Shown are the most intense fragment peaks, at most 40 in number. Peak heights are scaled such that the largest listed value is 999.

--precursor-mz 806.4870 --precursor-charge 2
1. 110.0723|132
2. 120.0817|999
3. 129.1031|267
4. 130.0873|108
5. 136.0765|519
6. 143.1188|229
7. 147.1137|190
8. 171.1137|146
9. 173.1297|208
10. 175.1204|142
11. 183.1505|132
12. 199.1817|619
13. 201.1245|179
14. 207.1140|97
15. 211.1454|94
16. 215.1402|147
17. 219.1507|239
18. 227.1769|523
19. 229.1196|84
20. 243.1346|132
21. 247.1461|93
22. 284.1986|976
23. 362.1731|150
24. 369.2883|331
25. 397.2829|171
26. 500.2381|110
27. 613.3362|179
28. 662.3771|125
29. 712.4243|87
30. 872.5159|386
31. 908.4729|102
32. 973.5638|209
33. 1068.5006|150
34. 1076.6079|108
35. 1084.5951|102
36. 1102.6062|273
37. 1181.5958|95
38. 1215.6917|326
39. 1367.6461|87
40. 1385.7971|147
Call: ILGIIETPISSDLLK
Assignment confidence: 99%
PTMs: none
Chemical formula: C74H130N16O23
Monoisotopic mass: 1610.9495 Da
Protein match: Ubiquitin-protein ligase peroxin 2 (PEX2, Q59ZH3)
Taxon: Candida albicans
Order taken from the database: P8-I9, S10-L14
Ions assigned: 129.1031 is y1-H2O | 130.0873 is y1-NH3 | 143.1188 is LG-CO internal | 147.1137 is y1 | 171.1137 is LG internal | 173.1297 is IS-CO internal | 183.1505 is PI-CO internal | 199.1817 is a2 | 201.1245 is IS internal | 211.1454 is PI internal | 215.1402 is IE-CO internal | 227.1769 is b2 | 229.1196 is DL internal | 243.1346 is IE internal | 284.1986 is b3 | 369.2883 is a4 | 397.2829 is b4 | 500.2381 is PISSD internal | 662.3771 is y6 | 872.5159 is y8 | 973.5638 is y9 | 1084.5951 is y10-H2O | 1102.6062 is y10 | 1215.6917 is y11 | 1385.7971 is y13
Probably mixed in: FVDALC[+57.0215]FNDLIMR (2+, m/z 807.39): 175.1204 is y1 | 247.1461 is b2 | 362.1731 is b3 | 908.4729 is y7 | 1068.5006 is y8 | 1181.5958 is y9 | 1367.6461 is y11

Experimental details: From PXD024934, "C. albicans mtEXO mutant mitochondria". Sample organism: Candida albicans. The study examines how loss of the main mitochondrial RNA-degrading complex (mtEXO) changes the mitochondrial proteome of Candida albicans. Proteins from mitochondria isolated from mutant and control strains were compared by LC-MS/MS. Sample details: material: isolated mitochondria; extract: FASP trypsin digest. Digest: trypsin. Fragmentation: HCD; instrument: LTQ Orbitrap Elite.